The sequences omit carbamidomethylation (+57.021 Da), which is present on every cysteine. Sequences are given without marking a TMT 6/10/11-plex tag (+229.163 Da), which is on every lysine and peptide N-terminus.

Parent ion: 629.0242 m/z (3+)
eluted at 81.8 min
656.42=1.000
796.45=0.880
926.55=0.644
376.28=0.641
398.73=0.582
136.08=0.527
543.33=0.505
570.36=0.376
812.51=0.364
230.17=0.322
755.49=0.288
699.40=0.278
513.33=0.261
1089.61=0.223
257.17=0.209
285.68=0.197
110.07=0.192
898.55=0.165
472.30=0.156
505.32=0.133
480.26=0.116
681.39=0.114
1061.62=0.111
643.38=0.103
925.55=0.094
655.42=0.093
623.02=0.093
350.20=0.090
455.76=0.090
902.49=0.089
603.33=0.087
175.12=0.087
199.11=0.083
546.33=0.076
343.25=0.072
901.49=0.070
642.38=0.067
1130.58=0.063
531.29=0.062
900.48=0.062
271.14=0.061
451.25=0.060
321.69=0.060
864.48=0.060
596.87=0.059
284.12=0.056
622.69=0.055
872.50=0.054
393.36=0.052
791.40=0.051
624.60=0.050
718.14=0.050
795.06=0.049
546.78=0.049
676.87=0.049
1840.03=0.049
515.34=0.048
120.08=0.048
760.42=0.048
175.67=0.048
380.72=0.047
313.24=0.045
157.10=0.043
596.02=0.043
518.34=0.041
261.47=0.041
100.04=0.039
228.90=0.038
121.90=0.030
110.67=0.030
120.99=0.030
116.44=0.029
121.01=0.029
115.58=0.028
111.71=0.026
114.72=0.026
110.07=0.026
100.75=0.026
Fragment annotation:
* 110.07 = Imm-H
* 136.08 = Imm-Y
* 157.10 = int. VG
* 230.17 = tag ion
* 257.17 = y2^2+
* 271.14 = int. VGN
* 284.12 = int. PEG
* 285.68 = y3^2+
* 343.25 = b1
* 350.20 = y4^2+
* 376.28 = y1
* 398.73 = y5^2+
* 472.30 = b2
* 480.26 = y6^2+
* 513.33 = y2
* 515.34 = a3
* 543.33 = b3
* 570.36 = y3
* 623.02 = precursor-H2O^3+
* 656.42 = b4
* 681.39 = y4-H2O
* 699.40 = y4
* 755.49 = b5
* 796.45 = y5
* 812.51 = b6
* 898.55 = a7
* 926.55 = b7
* 1061.62 = a8
* 1089.61 = b8
* 1130.58 = y8
Proposed peptides: {"IEAIVGNYPEGHK": "99%"}
PTMs: only the fixed ones; Theoretical neutral mass: 1884.0511 Da; Mass error: -0.2 ppm; From protein: NADH dehydrogenase [ubiquinone] flavoprotein 2, mitochondrial (NDUFV2, A0ABI7W9K3); Protein positions: 63-75

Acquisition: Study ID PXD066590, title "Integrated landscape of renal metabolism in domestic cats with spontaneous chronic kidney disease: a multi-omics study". Organism(s): Felis catus. Sample conditions: material: kidney medulla. Enzyme: trypsin. Instrument = Orbitrap Fusion Lumos.